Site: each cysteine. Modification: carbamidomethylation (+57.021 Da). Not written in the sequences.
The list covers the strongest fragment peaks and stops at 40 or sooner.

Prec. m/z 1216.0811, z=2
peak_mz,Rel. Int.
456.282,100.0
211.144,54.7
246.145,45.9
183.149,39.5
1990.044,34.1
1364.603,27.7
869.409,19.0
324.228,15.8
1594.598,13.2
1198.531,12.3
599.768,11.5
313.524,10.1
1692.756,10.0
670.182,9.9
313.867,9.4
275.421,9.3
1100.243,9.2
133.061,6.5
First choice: AEPPPSEFVDEAETTEFVPIIN
Certainty: possible
Neutral mass: 2430.148 Da
Explained peaks: 133.061 [y(1)] | 246.145 [y(2)] | 324.228 [PII internal] | 456.282 [y(4)] | 1198.531 [b(11)]

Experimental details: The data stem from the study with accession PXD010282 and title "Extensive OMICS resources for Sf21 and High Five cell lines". Species listed for the study: Spodoptera frugiperda and Trichoplusia ni. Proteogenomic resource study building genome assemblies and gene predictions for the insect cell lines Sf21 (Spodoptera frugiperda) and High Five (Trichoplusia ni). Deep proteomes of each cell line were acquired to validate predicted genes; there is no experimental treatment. The sample: strain: High Five; material: cells; extract: tryptic peptides, high pH reversed-phase prefractionated; method: MaxQuant Andromeda peak list, HCD FTMS. Digest: trypsin. Multiply charged fragments may be listed at their singly charged m/z, since the data were charge-deconvoluted.